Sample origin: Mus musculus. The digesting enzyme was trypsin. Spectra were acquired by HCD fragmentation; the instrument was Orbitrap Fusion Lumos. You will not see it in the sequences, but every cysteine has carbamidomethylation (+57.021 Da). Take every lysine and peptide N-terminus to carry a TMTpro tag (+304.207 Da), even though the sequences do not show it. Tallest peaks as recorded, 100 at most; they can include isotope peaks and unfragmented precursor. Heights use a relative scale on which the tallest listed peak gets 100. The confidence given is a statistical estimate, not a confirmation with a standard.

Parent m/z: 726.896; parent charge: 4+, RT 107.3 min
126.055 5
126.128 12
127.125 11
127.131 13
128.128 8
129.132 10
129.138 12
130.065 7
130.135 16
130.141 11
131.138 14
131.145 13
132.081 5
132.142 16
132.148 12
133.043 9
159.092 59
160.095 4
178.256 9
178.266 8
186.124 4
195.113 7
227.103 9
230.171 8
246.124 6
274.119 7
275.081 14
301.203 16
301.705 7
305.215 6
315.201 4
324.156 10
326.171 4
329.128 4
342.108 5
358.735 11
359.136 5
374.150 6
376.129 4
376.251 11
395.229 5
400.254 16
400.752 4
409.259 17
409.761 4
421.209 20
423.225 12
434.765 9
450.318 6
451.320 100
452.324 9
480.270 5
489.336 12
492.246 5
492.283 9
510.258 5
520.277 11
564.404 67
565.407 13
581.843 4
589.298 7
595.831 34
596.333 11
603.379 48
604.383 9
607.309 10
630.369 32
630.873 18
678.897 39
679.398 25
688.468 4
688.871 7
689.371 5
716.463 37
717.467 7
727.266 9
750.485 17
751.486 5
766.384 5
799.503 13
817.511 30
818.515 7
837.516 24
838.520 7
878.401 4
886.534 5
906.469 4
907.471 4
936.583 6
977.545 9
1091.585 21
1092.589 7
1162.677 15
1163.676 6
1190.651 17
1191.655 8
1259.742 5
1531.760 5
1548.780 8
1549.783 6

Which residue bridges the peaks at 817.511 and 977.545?
The residue mass of cysteine (C) with carbamidomethylation is 160.031, which matches the gap of 160.034.

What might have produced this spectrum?
ALNLTCNVWGDPPPEVSWLK (near certain)

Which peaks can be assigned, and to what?
126.128	tag reporter
127.125	tag reporter
127.131	tag reporter
128.128	tag reporter
129.132	tag reporter
129.138	tag reporter
130.135	tag reporter
130.141	tag reporter
131.138	tag reporter
131.145	tag reporter
132.142	tag reporter
132.148	tag reporter
133.043	imm. C(cam)
159.092	imm. W
160.095	imm. W isotope
195.113	internal PP
227.103	internal PE
246.124	internal SW-CO
274.119	internal SW
275.081	internal CN
305.215	tag ion
324.156	internal PPE
326.171	internal PEV
359.136	internal WGD
374.150	internal CNV
376.129	internal TCN
376.251	b1
421.209	internal PPPE
423.225	internal PPEV
451.320	y1
452.324	y1 isotope
489.336	b2
510.258	internal PPEVS
520.277	internal PPPEV
564.404	y2
565.407	y2 isotope
581.843	y7^2
603.379	b3
604.383	b3 isotope
607.309	internal PPPEVS
630.369	y8^2
630.873	y8^2 isotope
678.897	y9^2
679.398	y9^2 isotope
688.468	a4
716.463	b4
717.467	b4 isotope
750.485	y3
751.486	y3 isotope
799.503	b5-H2O
817.511	b5
818.515	b5 isotope
837.516	y4
838.520	y4 isotope
936.583	y5
977.545	b6
1091.585	b7
1092.589	b7 isotope
1162.677	y7
1163.676	y7 isotope
1190.651	b8
1191.655	b8 isotope
1259.742	y8
1531.760	b11-NH3
1548.780	b11
1549.783	b11 isotope

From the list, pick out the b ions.
b1, b2, b3, b4, b5, b6, b7, b8 and b11.

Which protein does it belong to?
Myomesin-1 (Myom1, Q62234), residues 1571 to 1590.

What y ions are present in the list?
y1, y2, y3, y4, y5, y7, y8 and y9.

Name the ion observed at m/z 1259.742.
m/z 1259.742 is assigned as y8, that is, the last 8 residues (PPEVSWLK), charge 1+.